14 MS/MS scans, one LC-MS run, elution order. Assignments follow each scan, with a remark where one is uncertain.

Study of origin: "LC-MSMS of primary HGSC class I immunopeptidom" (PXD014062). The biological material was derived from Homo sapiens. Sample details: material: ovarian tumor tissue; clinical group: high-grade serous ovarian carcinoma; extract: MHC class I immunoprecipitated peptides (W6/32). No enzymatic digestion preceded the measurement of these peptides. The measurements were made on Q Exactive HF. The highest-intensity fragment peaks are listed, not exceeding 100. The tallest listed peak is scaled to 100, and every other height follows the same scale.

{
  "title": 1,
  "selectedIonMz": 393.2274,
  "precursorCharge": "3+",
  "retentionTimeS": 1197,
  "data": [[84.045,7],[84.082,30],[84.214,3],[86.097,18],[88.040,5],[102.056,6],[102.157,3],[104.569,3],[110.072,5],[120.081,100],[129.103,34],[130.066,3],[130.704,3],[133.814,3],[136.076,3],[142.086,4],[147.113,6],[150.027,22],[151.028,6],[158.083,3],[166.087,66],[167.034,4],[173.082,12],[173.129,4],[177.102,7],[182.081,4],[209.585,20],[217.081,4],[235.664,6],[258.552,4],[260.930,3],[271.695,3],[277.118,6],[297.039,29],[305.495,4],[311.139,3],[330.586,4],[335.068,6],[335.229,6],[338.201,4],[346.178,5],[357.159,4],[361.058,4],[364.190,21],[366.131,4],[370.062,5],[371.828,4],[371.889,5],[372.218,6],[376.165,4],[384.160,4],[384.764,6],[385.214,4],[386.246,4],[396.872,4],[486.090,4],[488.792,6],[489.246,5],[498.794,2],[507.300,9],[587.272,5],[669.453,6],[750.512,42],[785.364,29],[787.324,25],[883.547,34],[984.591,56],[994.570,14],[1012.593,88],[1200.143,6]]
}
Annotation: 166.09: y1 +F | 235.66: b4++ | 669.45: b6 +AK | 335.23: b6++ | 384.76: b7++ +V | 883.55: b8 +D | 1012.59: b9 +E | 277.12: y2-H2O | 750.51: b7-H2O | 994.57: b9-H2O | 984.59: a9 | 84.05: Imm-E-H2O | 84.08: Imm-K-NH3 | 88.04: Imm-D | 102.06: Imm-E | 120.08: Imm-F
Candidate: GRKKAKVDEF [highly likely, 90%]
Chemical formula: C52H88N16O15; Calculated monoisotopic mass: 1176.6615 Da

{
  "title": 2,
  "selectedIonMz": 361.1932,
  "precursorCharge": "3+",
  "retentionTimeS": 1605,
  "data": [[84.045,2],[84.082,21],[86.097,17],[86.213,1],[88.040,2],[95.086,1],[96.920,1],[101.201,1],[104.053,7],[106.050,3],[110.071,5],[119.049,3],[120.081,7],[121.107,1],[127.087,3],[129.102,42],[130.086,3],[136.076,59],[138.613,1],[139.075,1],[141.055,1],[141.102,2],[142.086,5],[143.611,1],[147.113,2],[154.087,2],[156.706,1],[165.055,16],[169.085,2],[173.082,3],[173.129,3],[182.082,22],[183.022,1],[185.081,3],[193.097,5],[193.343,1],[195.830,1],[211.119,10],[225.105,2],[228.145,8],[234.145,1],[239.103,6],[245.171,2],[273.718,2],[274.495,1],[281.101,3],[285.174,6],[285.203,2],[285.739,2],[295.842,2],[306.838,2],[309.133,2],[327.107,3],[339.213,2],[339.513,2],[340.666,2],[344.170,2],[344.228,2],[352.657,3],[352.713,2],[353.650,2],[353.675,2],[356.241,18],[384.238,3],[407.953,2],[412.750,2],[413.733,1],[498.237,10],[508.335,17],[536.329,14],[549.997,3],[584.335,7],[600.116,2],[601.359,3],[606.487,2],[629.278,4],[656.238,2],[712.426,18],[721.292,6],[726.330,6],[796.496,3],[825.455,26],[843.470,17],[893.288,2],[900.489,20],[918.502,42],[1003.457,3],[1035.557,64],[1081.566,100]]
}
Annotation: 182.08: y1 +Y | 239.10: y2 +G | 498.24: y4 +KM | 629.28: y5 +M | 726.33: y6 +P | 228.15: b2 +AR | 356.24: b3 +K | 584.34: b5 +PM | 712.43: b6 +K | 843.47: b7 +M | 900.49: b8 +G | 211.12: b2-NH3 | 339.21: b3-NH3 | 825.46: b7-H2O | 1081.57: p | 84.08: Imm-K-NH3 | 104.05: Imm-M | 136.08: Imm-Y
Candidate: ARKPMKMGY [almost certain, 99%]
Chemical formula: C47H80N14O11S2; Calculated monoisotopic mass: 1080.5572 Da

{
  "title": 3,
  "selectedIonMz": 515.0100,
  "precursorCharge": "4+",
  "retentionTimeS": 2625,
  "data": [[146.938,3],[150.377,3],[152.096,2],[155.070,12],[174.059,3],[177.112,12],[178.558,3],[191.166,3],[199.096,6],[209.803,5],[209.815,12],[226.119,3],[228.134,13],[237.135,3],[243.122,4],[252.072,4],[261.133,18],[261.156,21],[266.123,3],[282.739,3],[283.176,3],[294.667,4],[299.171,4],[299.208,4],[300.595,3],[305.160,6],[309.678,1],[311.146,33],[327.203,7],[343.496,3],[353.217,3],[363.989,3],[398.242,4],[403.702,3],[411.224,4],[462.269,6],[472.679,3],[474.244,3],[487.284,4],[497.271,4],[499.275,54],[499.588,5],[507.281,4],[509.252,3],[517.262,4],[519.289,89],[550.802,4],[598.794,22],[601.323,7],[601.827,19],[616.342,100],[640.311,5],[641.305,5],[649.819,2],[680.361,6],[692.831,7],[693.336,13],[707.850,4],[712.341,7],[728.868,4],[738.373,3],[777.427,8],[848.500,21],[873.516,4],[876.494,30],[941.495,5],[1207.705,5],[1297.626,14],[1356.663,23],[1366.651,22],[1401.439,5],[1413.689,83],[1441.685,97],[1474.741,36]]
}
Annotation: no ion series assigned
Candidate: unidentified

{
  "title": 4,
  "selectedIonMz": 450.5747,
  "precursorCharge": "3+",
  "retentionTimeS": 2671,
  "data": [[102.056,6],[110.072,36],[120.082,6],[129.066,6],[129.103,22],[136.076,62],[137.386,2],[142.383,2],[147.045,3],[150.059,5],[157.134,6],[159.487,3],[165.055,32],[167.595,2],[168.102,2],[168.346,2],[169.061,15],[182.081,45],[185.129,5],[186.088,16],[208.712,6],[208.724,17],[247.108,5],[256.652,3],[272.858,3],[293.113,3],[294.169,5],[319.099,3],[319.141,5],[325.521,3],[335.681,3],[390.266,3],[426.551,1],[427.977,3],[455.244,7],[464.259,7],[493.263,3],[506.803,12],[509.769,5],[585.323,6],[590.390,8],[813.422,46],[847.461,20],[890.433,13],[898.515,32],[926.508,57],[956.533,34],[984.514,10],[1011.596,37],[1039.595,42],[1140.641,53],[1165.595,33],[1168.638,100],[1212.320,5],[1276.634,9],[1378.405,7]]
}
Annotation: 182.08: y1 +Y | 294.17: b2 +HR | 813.42: b6 | 926.51: b7 +L | 1039.60: b8 +I | 1168.64: b9 +E | 293.11: y2-H2O | 455.24: b7-NH3++ | 898.52: a7 | 1011.60: a8 | 1140.64: a9 | 102.06: Imm-E | 110.07: Imm-H | 136.08: Imm-Y
Candidate: HRHRPELIEY [highly likely, 95%]
Chemical formula: C60H92N20O16; Calculated monoisotopic mass: 1348.7000 Da

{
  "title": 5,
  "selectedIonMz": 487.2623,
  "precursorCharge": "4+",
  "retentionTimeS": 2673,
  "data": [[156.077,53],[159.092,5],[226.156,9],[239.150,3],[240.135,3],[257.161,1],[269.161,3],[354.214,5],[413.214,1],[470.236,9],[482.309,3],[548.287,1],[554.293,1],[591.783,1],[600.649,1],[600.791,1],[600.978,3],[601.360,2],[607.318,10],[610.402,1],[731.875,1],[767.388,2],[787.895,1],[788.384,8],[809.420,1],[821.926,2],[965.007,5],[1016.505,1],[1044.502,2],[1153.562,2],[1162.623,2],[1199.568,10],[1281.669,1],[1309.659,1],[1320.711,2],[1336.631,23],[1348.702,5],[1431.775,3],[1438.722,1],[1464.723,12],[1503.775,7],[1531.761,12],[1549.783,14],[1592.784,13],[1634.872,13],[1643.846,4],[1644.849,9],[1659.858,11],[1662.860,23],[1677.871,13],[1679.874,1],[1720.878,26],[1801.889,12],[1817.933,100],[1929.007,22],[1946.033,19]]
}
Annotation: no ion series assigned
Candidate: no confident match

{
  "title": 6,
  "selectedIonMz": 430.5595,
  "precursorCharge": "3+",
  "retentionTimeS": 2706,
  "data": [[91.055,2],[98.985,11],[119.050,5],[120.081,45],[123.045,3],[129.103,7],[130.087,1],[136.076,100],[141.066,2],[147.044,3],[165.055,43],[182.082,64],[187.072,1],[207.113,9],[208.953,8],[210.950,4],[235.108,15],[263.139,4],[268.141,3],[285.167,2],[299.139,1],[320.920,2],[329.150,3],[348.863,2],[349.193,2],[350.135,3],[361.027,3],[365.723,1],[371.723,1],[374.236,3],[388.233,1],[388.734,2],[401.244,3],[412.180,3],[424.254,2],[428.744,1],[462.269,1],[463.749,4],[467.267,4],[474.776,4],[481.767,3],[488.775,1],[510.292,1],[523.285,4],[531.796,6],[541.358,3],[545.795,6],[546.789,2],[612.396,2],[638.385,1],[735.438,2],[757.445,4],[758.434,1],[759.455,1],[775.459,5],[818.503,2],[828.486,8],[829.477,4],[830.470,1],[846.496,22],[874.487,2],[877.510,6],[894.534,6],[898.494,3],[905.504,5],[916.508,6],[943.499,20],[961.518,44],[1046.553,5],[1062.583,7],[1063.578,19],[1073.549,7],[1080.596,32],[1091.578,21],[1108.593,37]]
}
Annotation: 182.08: y1 +Y | 329.15: y2 +F | 285.17: b2 +QR | 541.36: b4 +KK | 612.40: b5 +A | 775.46: b6 +Y | 388.23: b6++ | 846.50: b7 +A | 961.52: b8 +D | 1108.59: b9 +F | 268.14: b2-NH3 | 757.45: b6-H2O | 758.43: b6-NH3 | 828.49: b7-H2O | 829.48: b7-NH3 | 545.80: b9-H2O++ | 818.50: a7 | 1080.60: a9 | 187.07: int AD | 207.11: int AY-CO | 235.11: int AY | 350.14: int YAD | 120.08: Imm-F | 136.08: Imm-Y
Candidate: QRKKAYADFY [almost certain, 99%]
Chemical formula: C60H88N16O16; Calculated monoisotopic mass: 1288.6564 Da

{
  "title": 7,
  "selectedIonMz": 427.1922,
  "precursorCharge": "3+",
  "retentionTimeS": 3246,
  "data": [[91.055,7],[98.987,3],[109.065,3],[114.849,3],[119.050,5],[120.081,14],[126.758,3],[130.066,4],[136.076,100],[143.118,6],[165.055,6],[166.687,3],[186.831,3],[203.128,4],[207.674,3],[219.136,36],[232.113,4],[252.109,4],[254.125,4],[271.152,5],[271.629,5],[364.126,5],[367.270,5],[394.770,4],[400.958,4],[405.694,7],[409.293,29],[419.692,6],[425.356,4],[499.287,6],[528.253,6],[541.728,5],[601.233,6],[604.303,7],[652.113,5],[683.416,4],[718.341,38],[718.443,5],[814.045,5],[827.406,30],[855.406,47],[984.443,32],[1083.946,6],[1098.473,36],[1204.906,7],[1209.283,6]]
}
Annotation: 271.15: b2 +NR | 604.30: b4 +WF | 718.34: b5 +N | 855.41: b6 +H | 984.44: b7 +E | 1098.47: b8 +N | 254.13: b2-NH3 | 419.69: b6-NH3++ | 827.41: a6 | 252.11: int NH | 120.08: Imm-F | 136.08: Imm-Y
Candidate: NRWFNHENY [almost certain, 99%]
Chemical formula: C58H74N18O16; Calculated monoisotopic mass: 1278.5530 Da

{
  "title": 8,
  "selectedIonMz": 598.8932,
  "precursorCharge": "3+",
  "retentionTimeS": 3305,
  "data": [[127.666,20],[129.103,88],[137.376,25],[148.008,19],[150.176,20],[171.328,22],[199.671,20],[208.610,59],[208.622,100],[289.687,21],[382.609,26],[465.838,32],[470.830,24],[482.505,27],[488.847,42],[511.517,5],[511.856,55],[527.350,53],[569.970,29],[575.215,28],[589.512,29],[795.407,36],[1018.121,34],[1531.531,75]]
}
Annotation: no ion series assigned
Candidate: not identified

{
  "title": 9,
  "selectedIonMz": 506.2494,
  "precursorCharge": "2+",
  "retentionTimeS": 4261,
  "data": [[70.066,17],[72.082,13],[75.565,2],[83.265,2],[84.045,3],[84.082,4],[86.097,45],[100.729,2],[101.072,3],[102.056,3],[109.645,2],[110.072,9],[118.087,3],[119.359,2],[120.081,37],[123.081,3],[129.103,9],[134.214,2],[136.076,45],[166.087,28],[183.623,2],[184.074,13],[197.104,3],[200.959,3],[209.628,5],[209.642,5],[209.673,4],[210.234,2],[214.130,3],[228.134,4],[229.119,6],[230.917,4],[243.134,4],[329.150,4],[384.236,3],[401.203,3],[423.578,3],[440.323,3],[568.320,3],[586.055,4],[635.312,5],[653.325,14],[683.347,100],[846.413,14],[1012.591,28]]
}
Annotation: 166.09: y1 +F | 329.15: y2 +Y | 214.13: b2 +GR | 384.24: b4 +LG | 568.32: b6 +PS | 683.35: b7 +D | 846.41: b8 +Y | 197.10: b2-NH3 | 70.07: Imm-P | 86.10: Imm-L/I | 120.08: Imm-F | 136.08: Imm-Y
Candidate: GRLGPSDYF [almost certain, 99%]
Chemical formula: C46H66N12O14; Calculated monoisotopic mass: 1010.4821 Da

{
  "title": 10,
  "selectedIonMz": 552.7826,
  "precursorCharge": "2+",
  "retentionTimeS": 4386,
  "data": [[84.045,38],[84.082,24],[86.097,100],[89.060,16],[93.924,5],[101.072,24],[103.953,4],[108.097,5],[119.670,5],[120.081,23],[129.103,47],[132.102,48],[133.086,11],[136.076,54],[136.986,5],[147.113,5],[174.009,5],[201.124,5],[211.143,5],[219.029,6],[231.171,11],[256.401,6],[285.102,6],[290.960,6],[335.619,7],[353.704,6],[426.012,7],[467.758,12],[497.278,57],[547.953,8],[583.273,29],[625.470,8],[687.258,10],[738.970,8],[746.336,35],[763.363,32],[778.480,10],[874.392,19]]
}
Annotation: 132.10: y1 +L | 231.17: y2 +V | 211.14: b2 +LP | 583.27: b5 +EEN | 746.34: b6 +Y | 874.39: b7 +Q | 84.05: Imm-E-H2O | 86.10: Imm-L/I | 101.07: Imm-Q | 136.08: Imm-Y
Candidate: LPEENYQVL [highly likely, 90%]
Chemical formula: C50H77N11O17; Calculated monoisotopic mass: 1103.5499 Da

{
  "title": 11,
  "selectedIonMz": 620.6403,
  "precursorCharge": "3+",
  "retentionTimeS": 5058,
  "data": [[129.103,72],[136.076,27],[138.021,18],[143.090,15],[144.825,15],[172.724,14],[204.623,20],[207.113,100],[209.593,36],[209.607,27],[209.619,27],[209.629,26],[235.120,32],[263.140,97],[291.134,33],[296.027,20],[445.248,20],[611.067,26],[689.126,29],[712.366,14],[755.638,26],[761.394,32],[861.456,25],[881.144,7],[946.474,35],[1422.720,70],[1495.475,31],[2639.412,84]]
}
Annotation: no ion series assigned
Candidate: no confident match

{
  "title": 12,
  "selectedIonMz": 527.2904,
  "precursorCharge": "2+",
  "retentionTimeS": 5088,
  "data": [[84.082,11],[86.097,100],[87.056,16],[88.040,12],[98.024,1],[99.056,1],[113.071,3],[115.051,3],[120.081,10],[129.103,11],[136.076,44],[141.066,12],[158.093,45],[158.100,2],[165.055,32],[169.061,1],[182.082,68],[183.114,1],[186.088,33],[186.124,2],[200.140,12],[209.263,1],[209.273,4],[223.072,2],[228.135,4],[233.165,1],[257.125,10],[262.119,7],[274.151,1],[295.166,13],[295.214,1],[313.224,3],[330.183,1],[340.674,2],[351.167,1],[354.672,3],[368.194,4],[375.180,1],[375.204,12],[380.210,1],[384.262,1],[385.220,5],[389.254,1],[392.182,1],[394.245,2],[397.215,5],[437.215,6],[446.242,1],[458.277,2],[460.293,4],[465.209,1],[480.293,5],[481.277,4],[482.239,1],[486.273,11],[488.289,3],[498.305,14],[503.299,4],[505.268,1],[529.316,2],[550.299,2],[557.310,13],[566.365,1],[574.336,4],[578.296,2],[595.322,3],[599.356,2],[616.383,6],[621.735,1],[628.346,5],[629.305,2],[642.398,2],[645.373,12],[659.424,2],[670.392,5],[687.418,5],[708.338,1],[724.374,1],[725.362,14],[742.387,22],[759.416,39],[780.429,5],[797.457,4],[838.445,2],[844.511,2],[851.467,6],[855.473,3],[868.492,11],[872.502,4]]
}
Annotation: 182.08: y1 +Y | 295.17: y2 +L | 797.46: y6 | 868.49: y7 +A | 186.09: b2 +NA | 257.13: b3 +A | 385.22: b4 +K | 498.31: b5 +I | 645.37: b6 +F | 759.42: b7 +N | 380.21: b7++ | 872.50: b8 +L | 392.18: y3-NH3 | 780.43: y6-NH3 | 851.47: y7-NH3 | 169.06: b2-NH3 | 368.19: b4-NH3 | 480.29: b5-H2O | 481.28: b5-NH3 | 628.35: b6-NH3 | 742.39: b7-NH3 | 855.47: b8-NH3 | 87.06: a1 | 158.09: a2 | 844.51: a8 | 200.14: int AK | 228.14: int NL | 262.12: int FN | 313.22: int AKI | 375.20: int IFN | 384.26: int AAKI | 389.25: int KIF | 460.29: int AKIF | 488.29: int IFNL | 503.30: int KIFN | 84.08: Imm-K-NH3 | 86.10: Imm-L/I | 120.08: Imm-F | 136.08: Imm-Y
Candidate: NAAKIFNLY [almost certain, 99%]
Chemical formula: C50H76N12O13; Calculated monoisotopic mass: 1052.5655 Da

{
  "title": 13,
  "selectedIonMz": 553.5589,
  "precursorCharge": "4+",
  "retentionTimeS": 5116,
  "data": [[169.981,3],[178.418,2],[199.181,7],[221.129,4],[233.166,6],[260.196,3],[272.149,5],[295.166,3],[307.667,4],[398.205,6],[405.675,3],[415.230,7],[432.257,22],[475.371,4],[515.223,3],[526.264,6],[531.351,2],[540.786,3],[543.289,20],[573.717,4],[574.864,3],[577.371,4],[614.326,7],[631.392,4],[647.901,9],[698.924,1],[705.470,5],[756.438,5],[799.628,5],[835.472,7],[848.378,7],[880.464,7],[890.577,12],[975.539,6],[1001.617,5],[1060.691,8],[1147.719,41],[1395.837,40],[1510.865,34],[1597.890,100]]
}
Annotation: 260.20: y2 +LK | 577.37: y5 +FGL | 705.47: y6 +K | 890.58: y8 +GK | 1060.69: y10 +GI | 1147.72: y11 +S | 647.90: y12++ +F | 1395.84: y13 +T | 1510.87: y14 +D | 1597.89: y15 +S | 415.23: b4 | 543.29: b5 +Q | 272.15: b5++ | 614.33: b6 +A | 307.67: b6++ | 398.21: b4-NH3 | 526.26: b5-NH3
Candidate: KTANQASDTFSGIGKKFGLLK [almost certain, 99%]
Chemical formula: C99H163N27O30; Calculated monoisotopic mass: 2210.2059 Da

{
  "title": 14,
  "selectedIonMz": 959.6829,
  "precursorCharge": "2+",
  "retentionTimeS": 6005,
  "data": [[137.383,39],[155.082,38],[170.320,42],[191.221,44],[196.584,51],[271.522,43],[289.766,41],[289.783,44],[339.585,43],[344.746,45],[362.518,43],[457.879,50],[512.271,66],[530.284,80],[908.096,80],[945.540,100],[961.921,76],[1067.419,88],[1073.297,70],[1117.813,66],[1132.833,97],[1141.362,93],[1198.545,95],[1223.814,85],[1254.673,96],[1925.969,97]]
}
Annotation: no ion series assigned
Candidate: unknown